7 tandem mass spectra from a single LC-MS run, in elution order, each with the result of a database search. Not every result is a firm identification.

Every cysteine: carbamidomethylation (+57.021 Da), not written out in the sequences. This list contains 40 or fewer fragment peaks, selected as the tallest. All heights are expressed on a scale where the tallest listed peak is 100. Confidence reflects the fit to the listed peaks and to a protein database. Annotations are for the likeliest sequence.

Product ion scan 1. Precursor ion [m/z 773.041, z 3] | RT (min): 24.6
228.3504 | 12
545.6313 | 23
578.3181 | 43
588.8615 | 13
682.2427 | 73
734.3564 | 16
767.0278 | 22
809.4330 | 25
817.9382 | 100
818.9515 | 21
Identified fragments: 578.3181 = y10 2+; 817.9382 = y14 2+; 682.2427 = b7; 809.4330 = y14-NH3 2+; 767.0278 = precursor-NH3 3+
Candidate peptides: {"DEAGHGDPRPEPRPTQSVQSR via the M+1 peak": 0.60}

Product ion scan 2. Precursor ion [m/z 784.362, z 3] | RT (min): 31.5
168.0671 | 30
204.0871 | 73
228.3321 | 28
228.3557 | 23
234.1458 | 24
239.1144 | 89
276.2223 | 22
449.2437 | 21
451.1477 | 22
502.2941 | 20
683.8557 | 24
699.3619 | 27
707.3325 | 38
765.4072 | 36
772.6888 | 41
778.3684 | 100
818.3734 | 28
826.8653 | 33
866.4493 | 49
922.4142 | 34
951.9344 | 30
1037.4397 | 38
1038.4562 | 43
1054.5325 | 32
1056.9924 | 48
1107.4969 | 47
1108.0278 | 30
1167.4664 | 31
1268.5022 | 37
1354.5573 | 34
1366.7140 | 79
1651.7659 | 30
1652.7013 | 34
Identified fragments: -
Candidate peptides: unidentified

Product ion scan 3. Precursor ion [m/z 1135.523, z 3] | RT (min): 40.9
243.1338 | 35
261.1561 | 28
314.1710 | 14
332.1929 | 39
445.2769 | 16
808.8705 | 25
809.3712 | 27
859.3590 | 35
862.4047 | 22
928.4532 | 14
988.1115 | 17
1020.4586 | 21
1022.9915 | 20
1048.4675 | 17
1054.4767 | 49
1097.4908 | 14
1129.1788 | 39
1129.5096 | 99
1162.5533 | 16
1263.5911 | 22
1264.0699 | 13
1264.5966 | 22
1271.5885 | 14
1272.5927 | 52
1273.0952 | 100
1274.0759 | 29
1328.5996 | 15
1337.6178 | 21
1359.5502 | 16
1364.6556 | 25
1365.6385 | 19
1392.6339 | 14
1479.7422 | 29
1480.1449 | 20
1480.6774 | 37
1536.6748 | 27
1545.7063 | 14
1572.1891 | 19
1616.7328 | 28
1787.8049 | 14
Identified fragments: 859.3590 = y7; 1545.7063 = y13; 862.4047 = b7; 1272.5927 = b21 2+; 1097.4908 = y10-NH3; 1263.5911 = b21-H2O 2+; 1264.0699 = b21-NH3 2+; 1129.1788 = precursor-NH3 3+; 1129.5096 = precursor-NH3 3+ M+1; 1273.0952 = b21 2+ M+1
Candidate peptides: {"EDYELLVYEFDLRDGRCDAALLHGCCGR via the M+2 peak": 0.30, "LAPRPDHRSSGGGRGGGAGGGGGGSGGGGGGGGGGGGGGGGGGSR via the M+1 peak": 0.25}

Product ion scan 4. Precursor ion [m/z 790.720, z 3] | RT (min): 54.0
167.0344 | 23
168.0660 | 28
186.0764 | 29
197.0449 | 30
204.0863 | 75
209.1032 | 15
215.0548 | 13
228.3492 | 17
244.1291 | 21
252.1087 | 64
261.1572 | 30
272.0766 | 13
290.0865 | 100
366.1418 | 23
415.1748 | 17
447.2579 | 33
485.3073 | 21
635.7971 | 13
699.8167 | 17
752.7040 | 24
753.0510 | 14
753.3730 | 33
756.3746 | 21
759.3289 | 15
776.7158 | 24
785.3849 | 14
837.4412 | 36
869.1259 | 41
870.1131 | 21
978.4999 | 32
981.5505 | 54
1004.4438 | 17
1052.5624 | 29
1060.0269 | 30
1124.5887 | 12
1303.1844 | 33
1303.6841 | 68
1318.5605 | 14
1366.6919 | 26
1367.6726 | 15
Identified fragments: 261.1572 = y2; 447.2579 = y4; 837.4412 = y7; 1052.5624 = y9; 1366.6919 = y12; 978.4999 = y18 2+; 1060.0269 = y19 2+; 752.7040 = y20 3+; 252.1087 = b2; 415.1748 = b3; 1004.4438 = b9; 1318.5605 = b12; 244.1291 = y2-NH3; 759.3289 = b7-H2O
Candidate peptides: {"[+43.0058]-AHYGGFTVQNEASKYQVSVNK": 0.35}

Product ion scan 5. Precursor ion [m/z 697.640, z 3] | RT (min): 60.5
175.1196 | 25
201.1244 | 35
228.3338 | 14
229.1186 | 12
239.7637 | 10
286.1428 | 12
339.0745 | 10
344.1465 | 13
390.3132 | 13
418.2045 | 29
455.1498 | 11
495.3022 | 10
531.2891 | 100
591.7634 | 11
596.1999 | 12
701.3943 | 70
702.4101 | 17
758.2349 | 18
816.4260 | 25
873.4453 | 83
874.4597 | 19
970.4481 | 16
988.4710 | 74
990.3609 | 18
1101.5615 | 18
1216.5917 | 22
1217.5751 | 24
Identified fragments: 175.1196 = y1; 418.2045 = y3; 531.2891 = y4; 701.3943 = y6; 816.4260 = y7; 873.4453 = y8; 988.4710 = y9; 1101.5615 = y10; 1216.5917 = y11; 970.4481 = y9-H2O; 455.1498 = b5-H2O; 758.2349 = b8-NH3; 201.1244 = internal DI-CO; 229.1186 = internal DI; 286.1428 = internal AVD; 344.1465 = internal DID
Candidate peptides: {"NGEGDACAVDIDGDGILNER via the M+1 peak": 0.75, "N[+0.9840]GEGDACAVDIDGDGILNER": 0.15}

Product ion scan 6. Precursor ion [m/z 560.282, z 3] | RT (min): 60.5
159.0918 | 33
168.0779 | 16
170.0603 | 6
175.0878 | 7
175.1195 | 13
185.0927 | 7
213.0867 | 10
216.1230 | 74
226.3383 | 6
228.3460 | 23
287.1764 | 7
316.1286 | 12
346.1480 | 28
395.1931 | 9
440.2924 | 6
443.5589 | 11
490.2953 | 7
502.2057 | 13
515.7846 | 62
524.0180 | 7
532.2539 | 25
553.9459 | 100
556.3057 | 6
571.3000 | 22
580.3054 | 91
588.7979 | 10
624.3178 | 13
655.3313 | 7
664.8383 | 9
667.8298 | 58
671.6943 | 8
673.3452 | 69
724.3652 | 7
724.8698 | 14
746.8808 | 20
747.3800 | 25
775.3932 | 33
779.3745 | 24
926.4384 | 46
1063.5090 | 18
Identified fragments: 175.1195 = y1; 287.1764 = y4 2+; 515.7846 = y8 2+; 580.3054 = y9 2+; 673.3452 = y10 2+; 746.8808 = y11 2+; 775.3932 = y12 2+; 571.3000 = y9-H2O 2+; 664.8383 = y10-NH3 2+; 168.0779 = b2-H2O; 316.1286 = b3-NH3; 502.2057 = b4-NH3; 553.9459 = precursor-H2O 3+; 159.0918 = immonium W; 747.3800 = y11 2+ M+1
Candidate peptides: {"QGFWESQLELRER via the M+1 peak": 0.98}

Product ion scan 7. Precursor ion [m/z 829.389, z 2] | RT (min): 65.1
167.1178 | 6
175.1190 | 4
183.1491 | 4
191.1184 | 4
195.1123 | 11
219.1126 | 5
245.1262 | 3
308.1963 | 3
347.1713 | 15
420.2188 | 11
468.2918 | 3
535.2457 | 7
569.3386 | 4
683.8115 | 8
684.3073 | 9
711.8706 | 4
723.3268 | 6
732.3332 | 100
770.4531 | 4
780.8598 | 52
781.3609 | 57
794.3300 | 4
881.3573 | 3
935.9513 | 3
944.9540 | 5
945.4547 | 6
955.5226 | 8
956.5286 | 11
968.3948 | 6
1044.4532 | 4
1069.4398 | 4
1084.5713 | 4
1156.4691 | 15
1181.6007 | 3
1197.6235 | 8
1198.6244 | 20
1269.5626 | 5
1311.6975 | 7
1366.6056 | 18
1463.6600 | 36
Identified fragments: 175.1190 = y1; 420.2188 = y4; 535.2457 = y5; 794.3300 = y8; 881.3573 = y9; 968.3948 = y10; 1069.4398 = y11; 1156.4691 = y12; 1269.5626 = y13; 1366.6056 = y14; 683.8115 = y14 2+; 1463.6600 = y15; 732.3332 = y15 2+; 780.8598 = y16 2+; 195.1123 = b2; 245.1262 = y2-NH3; 723.3268 = y15-H2O 2+; 167.1178 = a2; 308.1963 = internal PPI; 684.3073 = y14 2+ M+1; 781.3609 = y16 2+ M+1
Candidate peptides: {"PPPPISTSSGSDDSASR": 0.99}

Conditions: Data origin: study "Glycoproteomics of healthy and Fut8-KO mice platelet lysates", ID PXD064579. organism=Mus musculus. Platelet lysate proteins reduced, alkylated, trypsin digested, desalted on R3-C18 SPE, glycopeptides enriched by ZIC-HILIC-C8 SPE; nanoLC C18 75 min gradient, Orbitrap Exploris 480 positive mode DDA top10 HCD. Recorded for this sample: material: platelet lysate; extract: HILIC glycopeptide enrichment of tryptic peptides. Digestion was done with trypsin. The fragmentation method was HCD, and the measurements were made on Orbitrap Exploris 480.